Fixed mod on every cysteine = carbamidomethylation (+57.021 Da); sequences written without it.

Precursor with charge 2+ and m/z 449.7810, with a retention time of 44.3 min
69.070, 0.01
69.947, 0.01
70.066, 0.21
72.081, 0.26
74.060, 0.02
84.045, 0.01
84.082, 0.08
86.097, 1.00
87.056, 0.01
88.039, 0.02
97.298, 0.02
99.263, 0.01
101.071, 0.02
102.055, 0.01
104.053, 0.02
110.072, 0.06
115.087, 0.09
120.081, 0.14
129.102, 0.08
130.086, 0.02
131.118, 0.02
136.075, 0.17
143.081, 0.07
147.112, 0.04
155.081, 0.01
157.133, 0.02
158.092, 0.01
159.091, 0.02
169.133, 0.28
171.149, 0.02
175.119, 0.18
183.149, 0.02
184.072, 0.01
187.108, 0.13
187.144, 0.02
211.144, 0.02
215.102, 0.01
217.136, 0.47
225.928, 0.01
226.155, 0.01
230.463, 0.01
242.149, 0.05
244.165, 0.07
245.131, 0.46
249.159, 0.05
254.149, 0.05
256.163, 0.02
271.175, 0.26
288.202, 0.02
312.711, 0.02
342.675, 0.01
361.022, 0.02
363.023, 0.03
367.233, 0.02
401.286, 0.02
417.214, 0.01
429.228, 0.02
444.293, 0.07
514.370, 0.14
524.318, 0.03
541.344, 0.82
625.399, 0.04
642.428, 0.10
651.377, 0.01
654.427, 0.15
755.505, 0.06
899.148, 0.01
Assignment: LMIPGVLR (near certain)
Theoretical neutral mass: 897.5470 Da
Error: +0.5 ppm
Share of listed intensity explained: 65%
Cleavages seen: 5 of 7
Residues the ladder does not order: L1-M2, G5-V6
Interpreted peaks: immonium P (70.066), immonium V (72.081), immonium L/I (86.097), immonium M (104.053), int PG (155.081), y1-NH3 (158.092), y1 (175.119), int IP-CO (183.149), int IP (211.144), a2 (217.136), b2 (245.131), int PGV (254.149), y5++ (271.175), y2 (288.202), int IPGV (367.233), y4 (444.293), y5-NH3 (524.318), y5 (541.344), y6 (654.427)

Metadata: Organism of origin: Toxoplasma gondii GT1. The digestion used trypsin. Mass spectrometer: Q Exactive Plus.